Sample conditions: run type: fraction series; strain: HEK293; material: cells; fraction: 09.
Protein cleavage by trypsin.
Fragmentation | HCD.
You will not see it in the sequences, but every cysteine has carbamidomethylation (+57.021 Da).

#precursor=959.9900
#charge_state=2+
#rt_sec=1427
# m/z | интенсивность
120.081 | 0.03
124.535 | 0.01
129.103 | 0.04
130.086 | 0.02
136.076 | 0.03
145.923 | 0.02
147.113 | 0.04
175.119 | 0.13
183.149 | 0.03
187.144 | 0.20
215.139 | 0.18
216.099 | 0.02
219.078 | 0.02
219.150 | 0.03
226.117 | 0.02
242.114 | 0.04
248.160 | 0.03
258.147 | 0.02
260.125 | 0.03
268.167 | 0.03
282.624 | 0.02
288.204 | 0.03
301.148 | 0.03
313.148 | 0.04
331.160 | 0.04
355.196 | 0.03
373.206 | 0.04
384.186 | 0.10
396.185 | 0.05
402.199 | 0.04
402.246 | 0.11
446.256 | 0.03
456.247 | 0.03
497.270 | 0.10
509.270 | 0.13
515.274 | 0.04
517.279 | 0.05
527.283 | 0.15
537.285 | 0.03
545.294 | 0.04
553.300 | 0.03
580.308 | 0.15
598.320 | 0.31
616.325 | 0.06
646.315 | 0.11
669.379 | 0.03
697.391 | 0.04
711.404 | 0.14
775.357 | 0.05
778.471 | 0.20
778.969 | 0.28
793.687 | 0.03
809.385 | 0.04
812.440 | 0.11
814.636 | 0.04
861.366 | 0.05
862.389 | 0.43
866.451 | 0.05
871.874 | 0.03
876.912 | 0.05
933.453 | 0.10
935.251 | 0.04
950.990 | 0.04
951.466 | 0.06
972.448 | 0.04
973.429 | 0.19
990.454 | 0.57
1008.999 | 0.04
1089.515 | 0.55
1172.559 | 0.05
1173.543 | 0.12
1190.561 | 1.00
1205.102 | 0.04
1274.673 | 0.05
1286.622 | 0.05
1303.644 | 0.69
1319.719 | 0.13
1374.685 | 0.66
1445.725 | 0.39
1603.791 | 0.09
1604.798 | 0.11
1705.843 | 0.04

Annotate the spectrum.
y1 (175.12), a2 (187.14), b2 (215.14), int(QS) (216.10), int(TGT-H2O) (242.11), int(TGT) (260.13), y2 (288.20), int(GTAA) (301.15), int(TGTA) (331.16), b4-H2O (355.20), b4 (373.21), y3 (402.25), b5-H2O (456.25), y4 (517.28), b6-H2O (527.28), b6 (545.29), b7-H2O (598.32), b7 (616.33), y5 (646.32), b8-H2O (711.40), y6 (775.36), b9-H2O (812.44), y7 (862.39), prec-H2O++ (950.99), prec-NH3++ (951.47), y8-H2O (972.45), y8-NH3 (973.43), y8 (990.45), y9 (1089.52), y10-H2O (1172.56), y10-NH3 (1173.54), y10 (1190.56), y11-NH3 (1286.62), y11 (1303.64), y12 (1374.69), y13 (1445.73), y15 (1603.79), y15 13C (1604.80)

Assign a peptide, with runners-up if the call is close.
TLTGTAALTVQSQ(+0.98)EDNLR 99%